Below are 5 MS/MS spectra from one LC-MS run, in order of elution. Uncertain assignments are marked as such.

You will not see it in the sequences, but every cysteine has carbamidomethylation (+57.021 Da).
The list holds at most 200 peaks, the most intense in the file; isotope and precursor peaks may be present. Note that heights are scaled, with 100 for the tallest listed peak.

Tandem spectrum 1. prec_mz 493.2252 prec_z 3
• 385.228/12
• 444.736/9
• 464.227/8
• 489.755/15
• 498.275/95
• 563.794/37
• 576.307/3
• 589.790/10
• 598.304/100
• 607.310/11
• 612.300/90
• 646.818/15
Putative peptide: SPS[Phospho]MPENLNRPR (uncertain); S[Phospho]PSMPENLNRPR (uncertain)
Too few site-determining ions to place the modification firmly.
Peak annotations, taking the likeliest candidate:
| m/z | ion |
|---|---|
| 598.30 | y10-H3PO4++ |
| 498.28 | y8++ |
| 563.79 | y9++ |
| 489.76 | y8-NH3++ |
| 646.82 | y11-H3PO4++ |
| 385.23 | y6++ |

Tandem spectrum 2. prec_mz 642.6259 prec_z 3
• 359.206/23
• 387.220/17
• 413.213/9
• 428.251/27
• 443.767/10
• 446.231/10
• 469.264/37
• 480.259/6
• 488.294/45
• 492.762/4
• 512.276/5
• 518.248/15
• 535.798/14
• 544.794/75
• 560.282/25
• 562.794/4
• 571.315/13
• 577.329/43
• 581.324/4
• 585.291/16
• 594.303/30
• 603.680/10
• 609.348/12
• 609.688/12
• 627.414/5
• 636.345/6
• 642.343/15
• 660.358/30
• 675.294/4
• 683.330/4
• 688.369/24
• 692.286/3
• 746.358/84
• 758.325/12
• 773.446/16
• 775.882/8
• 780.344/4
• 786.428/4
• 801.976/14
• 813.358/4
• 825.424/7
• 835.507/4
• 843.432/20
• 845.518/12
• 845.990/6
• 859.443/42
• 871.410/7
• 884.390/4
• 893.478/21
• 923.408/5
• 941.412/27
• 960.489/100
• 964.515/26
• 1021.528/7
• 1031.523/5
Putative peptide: ASIANSDGPTAGSQT[Phospho]PPFK (probable)
Precursor mass error: -0.5 ppm; Backbone bonds with an ion: 4 of 18
Peak annotations:
| m/z | ion |
|---|---|
| 488.29 | y4+ |
| 941.41 | y8+ |
| 843.43 | y8-H3PO4+ |
| 585.29 | y12-H3PO4++ |
| 571.32 | y5-H3PO4+ |
| 923.41 | y8-H2O+ |
| 884.39 | y7+ |
| 780.34 | y6-NH3+ |
| 786.43 | y7-H3PO4+ |
| 813.36 | b9+ |

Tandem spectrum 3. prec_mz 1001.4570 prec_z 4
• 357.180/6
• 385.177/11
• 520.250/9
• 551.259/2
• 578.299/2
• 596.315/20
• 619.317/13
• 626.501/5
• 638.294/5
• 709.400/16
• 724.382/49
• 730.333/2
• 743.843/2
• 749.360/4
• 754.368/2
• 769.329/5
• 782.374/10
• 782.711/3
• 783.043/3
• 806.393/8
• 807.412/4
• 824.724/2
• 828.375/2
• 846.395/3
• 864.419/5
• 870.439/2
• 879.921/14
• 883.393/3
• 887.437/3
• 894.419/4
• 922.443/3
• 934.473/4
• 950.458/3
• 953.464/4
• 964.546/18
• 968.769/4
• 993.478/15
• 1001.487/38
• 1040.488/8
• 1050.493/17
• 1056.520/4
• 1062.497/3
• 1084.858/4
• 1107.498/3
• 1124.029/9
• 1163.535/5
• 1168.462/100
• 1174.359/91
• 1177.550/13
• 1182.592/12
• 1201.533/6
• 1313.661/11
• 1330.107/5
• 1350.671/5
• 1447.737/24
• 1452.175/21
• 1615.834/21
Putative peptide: DSSLPGDLHVTSGPES[Phospho]PFNNIFNDVDKSEDLPSHQK (uncertain); DSS[Phospho]LPGDLHVTSGPESPFNNIFNDVDKSEDLPSHQK (outside chance); DSSLPGDLHVTS[Phospho]GPESPFNNIFNDVDKSEDLPSHQK (outside chance); DS[Phospho]SLPGDLHVTSGPESPFNNIFNDVDKSEDLPSHQK (outside chance)
Too few site-determining ions to place the modification firmly.
Peak annotations, taking the likeliest candidate:
| m/z | ion |
|---|---|
| 596.32 | y5+ |
| 1050.49 | y18++ |
| 709.40 | y6+ |
| 993.48 | y17++ |
| 879.92 | y15++ |
| 619.32 | internal PGDLHV |
| 385.18 | b4-H2O+ |
| 1124.03 | y19++ |
| 520.25 | internal PGDLH |
| 1040.49 | y9+ |
| 806.39 | y14++ |
| 1163.54 | y20-H2O++ |
| 749.36 | y13++ |
| 807.41 | y7-NH3+ |
| 953.46 | y8+ |
| 922.44 | b9+ |
| 578.30 | y5-H2O+ |

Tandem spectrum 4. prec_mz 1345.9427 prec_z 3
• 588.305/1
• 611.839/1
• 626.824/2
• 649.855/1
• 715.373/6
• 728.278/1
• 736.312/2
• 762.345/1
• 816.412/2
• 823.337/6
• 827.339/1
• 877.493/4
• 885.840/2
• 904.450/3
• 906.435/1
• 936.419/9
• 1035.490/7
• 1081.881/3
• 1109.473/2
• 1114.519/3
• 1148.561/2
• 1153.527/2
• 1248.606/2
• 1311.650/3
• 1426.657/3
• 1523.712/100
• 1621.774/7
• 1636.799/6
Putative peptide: DDPNTNAVATEETRSES[Phospho]ELLFLPDYLVLSNCETGR (outside chance); DDPNTNAVATEETRS[Phospho]ESELLFLPDYLVLSNCETGR (outside chance); DDPNTNAVAT[Phospho]EETRSESELLFLPDYLVLSNCETGR (outside chance); DDPNTNAVATEET[Phospho]RSESELLFLPDYLVLSNCETGR (outside chance)
Too few site-determining ions to place the modification firmly.
Peak annotations, taking the likeliest candidate:
| m/z | ion |
|---|---|
| 1523.71 | y13+ |
| 936.42 | y8+ |
| 1035.49 | y9+ |
| 1636.80 | y14+ |
| 823.34 | y7+ |
| 1311.65 | y11+ |
| 1426.66 | y12+ |
| 1148.56 | y10+ |
| 736.31 | y6+ |
| 1153.53 | y19++ |
| 728.28 | b7+ |
| 827.34 | b8+ |
| 588.31 | internal PDYLV |
| 762.35 | y13++ |

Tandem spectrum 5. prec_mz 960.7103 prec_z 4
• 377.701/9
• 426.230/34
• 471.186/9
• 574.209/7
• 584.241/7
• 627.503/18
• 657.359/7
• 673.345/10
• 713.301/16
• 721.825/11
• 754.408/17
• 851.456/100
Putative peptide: EIDLESIFSLNPDLVPDEEIEPS[Phospho]PETPPPPASSAK (uncertain); EIDLESIFSLNPDLVPDEEIEPSPET[Phospho]PPPPASSAK (outside chance)
Too few site-determining ions to place the modification firmly.
Peak annotations, taking the likeliest candidate:
| m/z | ion |
|---|---|
| 851.46 | y9+ |
| 426.23 | y9++ |
| 754.41 | y8+ |
| 713.30 | y14-NH3++ |
| 721.83 | y14++ |
| 377.70 | y8++ |
| 657.36 | y7+ |

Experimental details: In terms of species, the sample is from Homo sapiens. Sample conditions: strain: P31/FUJ; material: acute myeloid leukaemia cell line cells; health: acute myeloid leukaemia; treatment: cytarabine; dose: 2 µM; time: 24 h; extract: phosphopeptide enrichment (TiO2). The proteins were cleaved with trypsin. The measurements were made on Q Exactive.